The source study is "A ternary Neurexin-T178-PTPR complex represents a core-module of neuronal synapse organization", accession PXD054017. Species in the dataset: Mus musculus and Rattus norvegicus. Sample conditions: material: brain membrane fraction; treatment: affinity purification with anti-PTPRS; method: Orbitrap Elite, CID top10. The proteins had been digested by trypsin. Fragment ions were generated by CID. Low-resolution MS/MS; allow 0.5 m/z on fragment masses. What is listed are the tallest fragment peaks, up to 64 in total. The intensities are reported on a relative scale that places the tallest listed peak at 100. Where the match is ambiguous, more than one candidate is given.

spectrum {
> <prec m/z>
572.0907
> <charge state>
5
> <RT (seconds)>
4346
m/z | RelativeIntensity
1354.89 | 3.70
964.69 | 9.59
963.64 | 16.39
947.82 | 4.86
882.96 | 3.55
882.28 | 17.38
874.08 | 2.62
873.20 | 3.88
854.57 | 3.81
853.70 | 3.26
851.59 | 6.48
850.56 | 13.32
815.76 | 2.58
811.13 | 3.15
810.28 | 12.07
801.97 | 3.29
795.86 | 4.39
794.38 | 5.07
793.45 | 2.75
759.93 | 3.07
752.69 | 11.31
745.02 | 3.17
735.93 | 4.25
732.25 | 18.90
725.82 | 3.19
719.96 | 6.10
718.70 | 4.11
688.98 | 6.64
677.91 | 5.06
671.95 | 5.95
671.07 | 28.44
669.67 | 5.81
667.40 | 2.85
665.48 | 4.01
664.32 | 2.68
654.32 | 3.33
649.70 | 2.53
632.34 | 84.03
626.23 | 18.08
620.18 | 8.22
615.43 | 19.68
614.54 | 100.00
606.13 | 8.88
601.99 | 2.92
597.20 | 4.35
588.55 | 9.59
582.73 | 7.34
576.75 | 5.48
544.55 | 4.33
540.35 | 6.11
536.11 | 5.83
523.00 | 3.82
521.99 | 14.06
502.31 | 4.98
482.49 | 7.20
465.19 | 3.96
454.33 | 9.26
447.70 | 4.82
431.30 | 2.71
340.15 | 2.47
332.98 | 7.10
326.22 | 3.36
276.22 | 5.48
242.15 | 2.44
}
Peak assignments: 521.99 y8++, 614.54 y10++ +NA, 671.07 y11++ +I, 752.69 y12++ +Y, 810.28 y13++ +D, 853.70 y14++ +S, 588.55 y15+++ +G, 632.34 y16+++ +M, 326.22 b3 +VIL, 454.33 b4 +Q, 793.45 b7 +PLE, 850.56 b8 +G, 963.64 b9 +I, 620.18 b12++ +MGS, 626.23 y16-H2O+++, 882.28 y15++ or y23+++, 851.59 b8 13C, 964.69 b9 13C
Proposed sequence: VILQPLEGIMGSDYINANYVDGYRR (prob. 99%)
Chemical formula: C127H198N34O39S
Calculated mass: 2855.4276 Da
Precursor error: -3.7 ppm
Intensity explained: 61%
Cleavages seen: 12 of 24